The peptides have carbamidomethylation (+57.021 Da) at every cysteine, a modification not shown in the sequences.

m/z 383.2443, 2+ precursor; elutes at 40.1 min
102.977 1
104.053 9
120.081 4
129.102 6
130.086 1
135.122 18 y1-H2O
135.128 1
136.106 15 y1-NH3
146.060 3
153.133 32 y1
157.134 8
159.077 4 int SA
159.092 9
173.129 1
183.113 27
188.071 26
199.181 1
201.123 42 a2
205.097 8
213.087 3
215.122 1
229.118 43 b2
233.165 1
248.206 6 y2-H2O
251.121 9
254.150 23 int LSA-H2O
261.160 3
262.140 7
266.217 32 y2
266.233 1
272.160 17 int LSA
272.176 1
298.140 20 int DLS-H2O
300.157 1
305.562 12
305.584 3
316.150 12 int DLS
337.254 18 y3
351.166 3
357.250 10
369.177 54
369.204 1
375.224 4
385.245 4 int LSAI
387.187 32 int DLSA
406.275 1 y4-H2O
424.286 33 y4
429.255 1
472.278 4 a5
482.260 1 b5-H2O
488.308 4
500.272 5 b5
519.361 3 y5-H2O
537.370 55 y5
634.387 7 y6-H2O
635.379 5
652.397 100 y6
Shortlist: {"IDLSAIK[Label:13C(6)]": 0.99}
Modifications: a heavy SILAC label on K7; Formula: C28[13C]6H62N8O11; Calculated mass: 764.4739 Da; Precursor error: +0.1 ppm; Neutral mass: 764.474 Da; Stretches of unproven order: none

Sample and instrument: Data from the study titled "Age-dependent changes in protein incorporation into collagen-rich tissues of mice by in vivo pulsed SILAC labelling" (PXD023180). Source organism: Mus musculus. Experimental condition: treatment: pulsed SILAC heavy lysine diet. Proteins were cut into peptides with trypsin. Fragmentation: HCD.